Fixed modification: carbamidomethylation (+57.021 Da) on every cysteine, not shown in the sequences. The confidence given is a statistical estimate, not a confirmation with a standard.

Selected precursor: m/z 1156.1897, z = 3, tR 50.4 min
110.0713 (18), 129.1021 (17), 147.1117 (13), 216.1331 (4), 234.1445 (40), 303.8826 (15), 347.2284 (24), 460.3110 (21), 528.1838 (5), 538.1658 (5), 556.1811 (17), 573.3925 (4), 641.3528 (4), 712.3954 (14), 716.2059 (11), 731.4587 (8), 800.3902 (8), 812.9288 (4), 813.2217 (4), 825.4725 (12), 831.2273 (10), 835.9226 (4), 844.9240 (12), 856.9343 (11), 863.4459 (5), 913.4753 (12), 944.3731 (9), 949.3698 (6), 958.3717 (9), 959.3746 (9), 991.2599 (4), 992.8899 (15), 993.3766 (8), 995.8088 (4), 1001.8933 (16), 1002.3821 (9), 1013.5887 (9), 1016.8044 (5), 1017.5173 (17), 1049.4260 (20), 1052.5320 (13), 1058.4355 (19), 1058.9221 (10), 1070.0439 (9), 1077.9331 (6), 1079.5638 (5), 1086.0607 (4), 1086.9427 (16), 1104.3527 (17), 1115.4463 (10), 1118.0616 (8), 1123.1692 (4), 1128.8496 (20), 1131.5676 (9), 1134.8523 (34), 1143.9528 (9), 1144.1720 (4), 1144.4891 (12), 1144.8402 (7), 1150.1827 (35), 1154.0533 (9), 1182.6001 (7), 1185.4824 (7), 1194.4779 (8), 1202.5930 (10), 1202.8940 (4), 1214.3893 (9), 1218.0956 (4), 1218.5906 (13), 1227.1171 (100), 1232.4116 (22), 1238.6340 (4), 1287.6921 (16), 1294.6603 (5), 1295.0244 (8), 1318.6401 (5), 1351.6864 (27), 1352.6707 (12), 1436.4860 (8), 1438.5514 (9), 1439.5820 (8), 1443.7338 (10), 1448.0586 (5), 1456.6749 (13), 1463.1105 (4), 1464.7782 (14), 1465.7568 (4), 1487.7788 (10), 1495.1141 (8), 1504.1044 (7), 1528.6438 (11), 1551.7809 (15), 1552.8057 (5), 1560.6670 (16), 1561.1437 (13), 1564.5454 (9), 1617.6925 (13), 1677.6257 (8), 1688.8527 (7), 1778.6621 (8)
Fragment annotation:
H immonium 110.0713
y1-18 129.1021
y1 147.1117
y2-18 216.1331
y2 234.1445
y3 347.2284
y4 460.3110
a4 528.1838
b4-18 538.1658
b4 556.1811
y5 573.3925
b5 716.2059
y7 731.4587
y18-64^2 812.9288
b6-18 813.2217
b6 831.2273
y18-18^2 835.9226
y18^2 844.9240
b15-18^2 949.3698
b15^2 958.3717
b7 991.2599
b16-18^2 992.8899
b16-17^2 993.3766
b16^2 1001.8933
y29^3 1016.8044
b17-18^2 1049.4260
b17^2 1058.4355
b18-18^2 1077.9331
y11 1079.5638
y23-64^2 1086.0607
b18^2 1086.9427
b8 1104.3527
b19^2 1115.4463
y23^2 1118.0616
p-64^3 1134.8523
b20^2 1143.9528
p-18^3 1150.1827
b21-18^2 1185.4824
b21^2 1194.4779
b9-18 1214.3893
b9 1232.4116
y25^2 1238.6340
y14 1294.6603
b24^2 1295.0244
y26^2 1318.6401
y15 1351.6864
b11 1436.4860
b27-18^2 1438.5514
y16 1464.7782
b28-18^2 1495.1141
b28^2 1504.1044
y17 1551.7809
b29^2 1560.6670
b12 1564.5454
b13 1677.6257
y18 1688.8527
b14 1778.6621
Leading candidate: ECEHCDCLQGFQLTHSLGGGTGSGM(ox)GTLLISK (confidence 99%)
PTMs: oxidation on M25 | Elemental formula: C142H228N42O51S4 | Calculated monoisotopic mass: 3465.5421 Da | Precursor mass error: +1.5 ppm | Backbone bonds with an ion: 25 of 31 | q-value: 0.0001 | From protein: Tubulin beta-6 chain (TUBB6, Q9BUF5) | Location: 123-154 | Taxon: Homo sapiens | Precursor neutral mass: 3465.547 Da | Order not shown by the fragments: E1-E3, G10-F11, G22-G24, G26-T27

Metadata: Material from Homo sapiens was analysed. Recorded for this sample: material: right atrium biopsy; clinical group: mitral valve regurgitation; fraction: 2. The peptides come from proteins digested with trypsin. Which instrument and fragmentation? Q Exactive and HCD.